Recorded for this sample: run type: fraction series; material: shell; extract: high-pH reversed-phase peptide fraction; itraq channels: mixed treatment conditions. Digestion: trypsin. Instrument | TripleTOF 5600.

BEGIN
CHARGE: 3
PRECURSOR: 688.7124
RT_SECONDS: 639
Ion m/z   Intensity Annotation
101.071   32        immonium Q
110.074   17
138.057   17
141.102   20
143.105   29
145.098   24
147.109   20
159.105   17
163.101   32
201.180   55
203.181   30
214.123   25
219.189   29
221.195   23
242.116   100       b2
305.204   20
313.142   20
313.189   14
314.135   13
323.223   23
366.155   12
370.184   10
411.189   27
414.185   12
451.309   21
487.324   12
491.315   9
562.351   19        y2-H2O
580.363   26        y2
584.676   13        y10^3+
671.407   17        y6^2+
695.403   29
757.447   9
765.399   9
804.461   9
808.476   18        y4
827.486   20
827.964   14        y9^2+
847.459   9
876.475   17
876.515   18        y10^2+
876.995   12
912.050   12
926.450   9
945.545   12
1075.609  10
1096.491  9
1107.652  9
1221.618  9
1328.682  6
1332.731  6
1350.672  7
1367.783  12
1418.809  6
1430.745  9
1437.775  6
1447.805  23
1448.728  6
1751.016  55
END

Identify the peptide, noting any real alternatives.
[+42.0106]-AQAPPTDTK[+304.2054]LDEK[+304.2054]
Certainty: high, 99%